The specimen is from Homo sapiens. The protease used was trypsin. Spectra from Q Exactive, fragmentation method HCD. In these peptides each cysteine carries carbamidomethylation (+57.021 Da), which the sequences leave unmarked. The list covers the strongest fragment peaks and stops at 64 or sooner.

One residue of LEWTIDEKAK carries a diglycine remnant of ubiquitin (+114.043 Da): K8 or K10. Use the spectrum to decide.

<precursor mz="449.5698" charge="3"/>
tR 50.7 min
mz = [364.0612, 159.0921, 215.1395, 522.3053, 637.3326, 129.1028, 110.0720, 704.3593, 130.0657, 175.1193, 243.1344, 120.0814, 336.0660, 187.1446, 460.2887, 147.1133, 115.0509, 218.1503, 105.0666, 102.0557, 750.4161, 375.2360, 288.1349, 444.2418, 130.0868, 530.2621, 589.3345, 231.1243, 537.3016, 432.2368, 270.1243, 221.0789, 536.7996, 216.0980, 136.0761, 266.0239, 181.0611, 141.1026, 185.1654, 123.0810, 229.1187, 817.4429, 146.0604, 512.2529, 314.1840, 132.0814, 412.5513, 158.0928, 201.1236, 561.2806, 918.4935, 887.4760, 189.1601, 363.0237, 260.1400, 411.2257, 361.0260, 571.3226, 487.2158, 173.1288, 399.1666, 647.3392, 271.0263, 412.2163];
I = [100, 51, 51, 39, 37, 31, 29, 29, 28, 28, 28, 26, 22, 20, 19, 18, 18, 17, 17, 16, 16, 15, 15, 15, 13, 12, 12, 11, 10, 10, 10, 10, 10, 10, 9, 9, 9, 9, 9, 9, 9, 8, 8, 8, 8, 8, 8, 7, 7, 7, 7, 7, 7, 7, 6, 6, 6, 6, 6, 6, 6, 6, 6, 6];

y1 at 147.1133 and y2 at 218.1503 will fit K8 but will not fit K10. The modification is placed on K8, which gives LEWTIDEK[+114.0429]AK.

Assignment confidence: 99%
Assignments:
102.0557  imm. E
129.1028  y1-H2O
130.0868  y1-NH3
147.1133  y1
159.0921  imm. W
201.1236  y2-NH3
215.1395  a2
218.1503  y2
243.1344  b2
460.2887  y3
487.2158  int DEK[+114.0429]
512.2529  b4-H2O
530.2621  b4
571.3226  y4-H2O
589.3345  y4
704.3593  y5
817.4429  y6
918.4935  y7